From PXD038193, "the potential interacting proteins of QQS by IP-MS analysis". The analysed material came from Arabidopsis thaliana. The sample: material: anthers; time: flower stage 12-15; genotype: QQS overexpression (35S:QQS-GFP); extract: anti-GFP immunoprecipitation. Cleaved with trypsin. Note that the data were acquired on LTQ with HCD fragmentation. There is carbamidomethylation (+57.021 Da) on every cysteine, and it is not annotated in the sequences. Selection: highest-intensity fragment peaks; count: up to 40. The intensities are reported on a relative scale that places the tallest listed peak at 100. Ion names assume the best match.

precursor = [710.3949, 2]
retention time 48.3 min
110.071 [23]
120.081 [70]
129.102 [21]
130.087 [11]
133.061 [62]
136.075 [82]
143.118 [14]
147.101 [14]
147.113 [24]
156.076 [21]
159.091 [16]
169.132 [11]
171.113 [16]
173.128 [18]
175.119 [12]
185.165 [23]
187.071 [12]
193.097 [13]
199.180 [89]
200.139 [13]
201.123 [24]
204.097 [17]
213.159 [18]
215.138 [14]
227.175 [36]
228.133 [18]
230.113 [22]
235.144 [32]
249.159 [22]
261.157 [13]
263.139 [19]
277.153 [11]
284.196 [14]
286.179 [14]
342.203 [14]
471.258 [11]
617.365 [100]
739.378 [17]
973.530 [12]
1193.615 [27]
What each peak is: 147.113 (y1 +K); 617.365 (y5); 973.530 (y8 +ENI); 1193.615 (y10 +GY); 227.175 (b2 +LL); 284.196 (b3 +G); 129.102 (y1-18); 130.087 (y1-17); 199.180 (a2); 471.258 (internal-IPPY); 136.075 (imm. Y)
Possible identities:
#1 LLGYENIPPYLK | very likely, 90%
Modified residues: none | Chemical formula: C69H106N14O18 | Theoretical neutral mass: 1418.7810 Da | Mass error: -4.0 ppm | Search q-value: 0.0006